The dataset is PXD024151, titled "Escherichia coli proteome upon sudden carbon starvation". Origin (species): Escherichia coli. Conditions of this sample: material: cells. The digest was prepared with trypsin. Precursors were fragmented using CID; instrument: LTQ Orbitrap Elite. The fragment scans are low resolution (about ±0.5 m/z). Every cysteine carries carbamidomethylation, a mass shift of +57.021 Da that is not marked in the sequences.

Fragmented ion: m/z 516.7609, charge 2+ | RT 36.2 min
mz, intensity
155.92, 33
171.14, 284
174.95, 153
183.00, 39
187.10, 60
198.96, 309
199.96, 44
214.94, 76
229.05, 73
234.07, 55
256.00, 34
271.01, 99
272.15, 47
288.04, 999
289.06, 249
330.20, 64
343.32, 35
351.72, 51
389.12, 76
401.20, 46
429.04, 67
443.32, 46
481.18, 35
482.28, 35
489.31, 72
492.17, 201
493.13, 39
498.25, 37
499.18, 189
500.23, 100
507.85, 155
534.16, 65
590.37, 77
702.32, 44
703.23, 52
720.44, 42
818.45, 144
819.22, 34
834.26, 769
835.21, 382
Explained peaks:
234.07,y2 +SK
534.16,y5 +NGE
389.12,y7++ +GW
834.26,y8 +G
198.96,b2 +VV
256.00,b3 +G
499.18,b5 +GW
702.32,y6-H2O
703.23,y6-NH3
481.18,b5-H2O
171.14,a2
507.85,precursor-H2O++
835.21,y8 M+1
Plausible peptides:
- VVGGWNGESK (firm)
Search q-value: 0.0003 | Source protein: Protein AsmA (asmA, P28249) | Position in protein: 542-551 | Species: Escherichia coli | Stretches of unproven order: G4-W5, N6-E8, S9-K10